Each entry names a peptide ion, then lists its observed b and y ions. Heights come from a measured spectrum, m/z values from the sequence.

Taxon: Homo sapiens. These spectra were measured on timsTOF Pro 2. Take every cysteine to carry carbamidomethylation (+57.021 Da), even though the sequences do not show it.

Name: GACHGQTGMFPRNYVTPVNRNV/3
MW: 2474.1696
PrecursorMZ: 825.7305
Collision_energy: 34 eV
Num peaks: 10
426.155 81 b4
611.235 73 b6
714.889 100 y12++
799.442 49 y7
882.454 76 y15++
898.510 41 y8
900.345 60 b9
932.978 72 y16++
1025.518 27 y18++
1094.047 100 y19++

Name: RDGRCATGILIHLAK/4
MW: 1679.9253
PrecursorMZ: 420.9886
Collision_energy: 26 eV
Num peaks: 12
272.135 88 b2
409.190 83 b7++
437.701 87 b8++
468.293 61 y4
494.243 94 b9++
550.785 38 b10++
581.377 51 y5
607.327 75 b11++
675.857 100 b12++
694.461 62 y6
874.395 73 b8
1100.563 42 b10

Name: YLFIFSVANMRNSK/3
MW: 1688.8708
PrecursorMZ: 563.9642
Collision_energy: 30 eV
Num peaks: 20
277.155 76 b2
348.188 34 y3
375.190 43 y6++
410.708 53 y7++
424.223 45 b3
460.243 40 y8++
503.759 62 y9++
504.289 31 y4
537.307 29 b4
577.293 100 y10++
633.835 98 y11++
635.329 28 y5
707.369 80 y12++
749.372 47 y6
763.911 31 y13++
820.409 60 y7
919.478 43 y8
1006.510 39 y9
1153.578 37 y10
1266.662 33 y11

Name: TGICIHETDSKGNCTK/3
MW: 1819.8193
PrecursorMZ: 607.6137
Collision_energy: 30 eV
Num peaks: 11
432.191 65 b4
638.783 99 y11++
695.325 100 y12++
775.340 39 y13++
811.377 62 b7
831.882 47 y14++
860.393 78 y15++
1010.457 40 y9
1027.451 37 b9
1139.500 79 y10
1276.559 51 y11

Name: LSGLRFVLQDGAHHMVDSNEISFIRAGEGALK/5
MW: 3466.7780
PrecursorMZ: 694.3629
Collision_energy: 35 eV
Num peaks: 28
260.197 43 y2
264.169 63 b5++
388.255 8 y4
527.330 24 b5
574.825 61 y11++
629.351 100 b12++
631.367 33 y12++
645.357 13 y7
674.398 48 b6
752.910 21 y14++
766.410 27 b14++
773.467 64 b7
796.426 19 y15++
801.458 32 y8
881.464 51 b16++
886.551 31 b8
914.542 37 y9
938.978 37 b17++
968.993 26 y18++
1014.609 21 b9
1037.523 39 y19++
1039.516 26 b19++
1061.610 19 y10
1104.037 38 b20++
1129.636 22 b10
1148.642 26 y11
1257.695 25 b12
1261.726 23 y12

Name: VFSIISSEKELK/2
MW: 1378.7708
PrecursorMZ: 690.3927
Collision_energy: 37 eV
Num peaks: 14
247.144 85 b2
260.197 21 y2
334.176 90 b3
447.260 80 b4
517.334 43 y4
646.377 13 y5
733.409 82 y6
734.408 88 b7
820.441 89 y7
933.525 85 y8
1046.609 100 y9
1120.589 48 b10
1133.641 29 y10
1233.672 77 b11

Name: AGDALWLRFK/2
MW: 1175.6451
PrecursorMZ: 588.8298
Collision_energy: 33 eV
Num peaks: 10
244.093 57 b3
428.214 38 b5
450.282 40 y3
563.366 52 y4
749.446 77 y5
862.530 100 y6
883.478 41 b8
933.567 38 y7
1048.594 41 y8
1105.615 29 y9

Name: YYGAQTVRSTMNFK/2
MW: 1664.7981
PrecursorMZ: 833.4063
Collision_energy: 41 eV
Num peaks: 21
294.181 77 y2
327.134 59 b2
384.155 61 b3
408.224 6 y3
455.193 55 b4
539.265 100 y4
583.251 37 b5
640.312 56 y5
684.299 33 b6
727.344 42 y6
883.445 51 y7
939.468 43 b8
982.514 45 y8
1083.562 30 y9
1127.548 30 b10
1211.620 23 y10
1258.589 36 b11
1282.657 25 y11
1339.679 33 y12
1372.631 39 b12
1519.700 8 b13